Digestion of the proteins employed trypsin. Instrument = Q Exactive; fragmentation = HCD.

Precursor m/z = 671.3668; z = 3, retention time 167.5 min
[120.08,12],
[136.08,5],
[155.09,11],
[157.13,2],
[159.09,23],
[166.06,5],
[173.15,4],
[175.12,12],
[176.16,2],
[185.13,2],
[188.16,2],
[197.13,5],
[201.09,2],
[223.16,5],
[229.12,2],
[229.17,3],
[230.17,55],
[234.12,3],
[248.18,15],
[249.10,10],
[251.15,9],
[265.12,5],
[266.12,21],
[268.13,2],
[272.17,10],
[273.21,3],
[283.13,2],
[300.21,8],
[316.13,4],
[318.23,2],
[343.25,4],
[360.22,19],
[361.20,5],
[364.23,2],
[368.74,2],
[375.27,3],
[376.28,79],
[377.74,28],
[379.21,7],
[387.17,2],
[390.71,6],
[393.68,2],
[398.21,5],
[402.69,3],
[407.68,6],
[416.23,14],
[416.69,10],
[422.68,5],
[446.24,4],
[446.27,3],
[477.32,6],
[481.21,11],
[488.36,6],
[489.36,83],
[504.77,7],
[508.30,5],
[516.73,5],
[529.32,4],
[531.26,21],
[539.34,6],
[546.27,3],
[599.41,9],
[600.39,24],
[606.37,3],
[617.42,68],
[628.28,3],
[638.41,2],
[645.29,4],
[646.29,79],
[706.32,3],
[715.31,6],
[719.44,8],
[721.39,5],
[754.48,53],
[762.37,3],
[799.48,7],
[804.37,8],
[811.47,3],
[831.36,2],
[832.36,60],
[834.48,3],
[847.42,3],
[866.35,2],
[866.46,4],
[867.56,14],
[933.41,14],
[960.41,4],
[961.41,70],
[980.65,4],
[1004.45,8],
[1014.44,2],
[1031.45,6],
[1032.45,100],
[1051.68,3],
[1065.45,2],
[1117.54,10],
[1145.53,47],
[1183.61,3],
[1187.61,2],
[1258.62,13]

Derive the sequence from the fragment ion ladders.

Neutral precursor mass: 2011.079 Da, from m/z 671.3668 at charge 3+.

y ions in order from the C-terminus, measured from water plus a proton (19.018):
y1 376.28: +357.26 = K(+229.16)
y2 489.36: +113.08 = L/I
y3 617.42: +128.06 = Q
y4 754.48: +137.06 = H
y5 867.56: +113.08 = L/I
y6 980.65: +113.09 = L/I
y7 1051.68: +71.03 = A
Beyond the last y ion, up to the whole peptide (MH+): 960.41 = a gap of unknown composition

b ladder, starting at 1.007 for a proton, read from the N-terminus:
b? 416.23: +415.22 = tentatively W, or A + D, or E + G, after taking off the terminal +229.16, order unknown
b? 531.26: +115.03 = D
b? 646.29: +115.03 = D
b? 832.36: +186.07 = W
b? 961.41: +129.05 = E
b? 1032.45: +71.04 = A
b? 1145.53: +113.08 = L/I
b? 1258.62: +113.09 = L/I

That gives [gap 415.22]DDWEALLHQLK[TMT6plex]; these steps do not settle the rest. L stands for leucine or isoleucine, which have the same mass.

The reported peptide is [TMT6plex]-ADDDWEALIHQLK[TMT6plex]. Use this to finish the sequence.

[TMT6plex]-AD weighs 415.227, for the gap of 415.22.
The peptide's calculated mass is 2011.078 Da.

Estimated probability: 99%
What each peak is: int(AL-CO) at 157.13, imm W at 159.09, int(AL) at 185.13, int(EA) at 201.09, int(IH-CO) at 223.16, tag ion at 230.17, int(IH) at 251.15, int(HQ) at 266.12, a1 at 273.21, int(WE) at 316.13, int(LIH) at 364.23, y1 at 376.28, y4++ at 377.74, int(IHQ) at 379.21, int(WEA) at 387.17, b2 at 416.23, y2 at 489.36, b3 at 531.26, y3-H2O at 599.41, y3-NH3 at 600.39, y3 at 617.42, b4-H2O at 628.28, b4 at 646.29, y4 at 754.48, b11++ at 762.37, b5 at 832.36, y5 at 867.56, a6 at 933.41, b6 at 961.41, y6 at 980.65, b7-H2O at 1014.44, b7 at 1032.45, y7 at 1051.68, a8 at 1117.54, b8 at 1145.53, b9 at 1258.62